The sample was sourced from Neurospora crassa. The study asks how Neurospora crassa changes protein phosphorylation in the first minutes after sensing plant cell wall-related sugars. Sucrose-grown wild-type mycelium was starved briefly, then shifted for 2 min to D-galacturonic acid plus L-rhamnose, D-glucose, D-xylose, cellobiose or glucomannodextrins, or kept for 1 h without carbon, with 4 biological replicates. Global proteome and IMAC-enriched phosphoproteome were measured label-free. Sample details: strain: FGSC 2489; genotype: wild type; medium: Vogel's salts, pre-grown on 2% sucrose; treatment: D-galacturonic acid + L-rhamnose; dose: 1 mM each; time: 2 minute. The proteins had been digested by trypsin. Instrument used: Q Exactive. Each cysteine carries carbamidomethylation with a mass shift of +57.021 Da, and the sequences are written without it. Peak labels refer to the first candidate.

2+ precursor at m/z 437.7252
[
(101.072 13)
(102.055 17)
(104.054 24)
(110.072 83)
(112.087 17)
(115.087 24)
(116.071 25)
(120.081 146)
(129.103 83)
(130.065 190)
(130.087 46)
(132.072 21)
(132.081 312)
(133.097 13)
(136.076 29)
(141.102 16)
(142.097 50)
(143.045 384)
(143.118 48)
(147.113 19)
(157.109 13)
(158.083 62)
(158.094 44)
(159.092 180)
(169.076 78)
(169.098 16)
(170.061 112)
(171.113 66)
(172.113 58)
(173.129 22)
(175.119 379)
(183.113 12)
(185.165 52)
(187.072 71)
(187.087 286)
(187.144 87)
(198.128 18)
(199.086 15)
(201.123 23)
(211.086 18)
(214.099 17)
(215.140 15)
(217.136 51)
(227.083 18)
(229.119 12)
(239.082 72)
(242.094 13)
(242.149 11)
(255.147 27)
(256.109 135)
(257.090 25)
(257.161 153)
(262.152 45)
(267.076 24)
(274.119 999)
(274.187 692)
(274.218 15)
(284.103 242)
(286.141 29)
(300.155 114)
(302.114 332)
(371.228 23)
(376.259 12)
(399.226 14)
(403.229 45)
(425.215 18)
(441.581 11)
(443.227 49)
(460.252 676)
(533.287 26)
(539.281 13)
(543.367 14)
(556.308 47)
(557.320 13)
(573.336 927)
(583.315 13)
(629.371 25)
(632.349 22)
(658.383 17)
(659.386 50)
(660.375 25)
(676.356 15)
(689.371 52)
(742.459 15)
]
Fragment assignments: 175.119 [y1 +R], 274.187 [y2 +V], 403.229 [y3 +E], 460.252 [y4 +G], 573.336 [y5 +L], 302.114 [b2 +DW], 157.109 [y1-H2O], 158.094 [y1-NH3], 257.161 [y2-NH3], 443.227 [y4-NH3], 556.308 [y5-NH3], 284.103 [b2-H2O], 274.119 [a2], 143.118 [LG-CO internal], 171.113 [LG internal], 187.072 [GE internal], 201.123 [EV-CO internal], 229.119 [EV internal], 286.141 [GEV internal], 300.155 [LGE internal], 399.226 [LGEV internal], 102.055 [imm. E], 112.087 [imm. R-NH3], 159.092 [imm. W]
Likeliest peptide: DWLGEVR (prob. 99%)
Modified residues: none
Calculated monoisotopic mass: 873.4345 Da
Mass error: +1.6 ppm
Matched intensity: 62%
Bonds covered: 5 of 6
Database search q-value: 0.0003
Neutral mass: 873.436 Da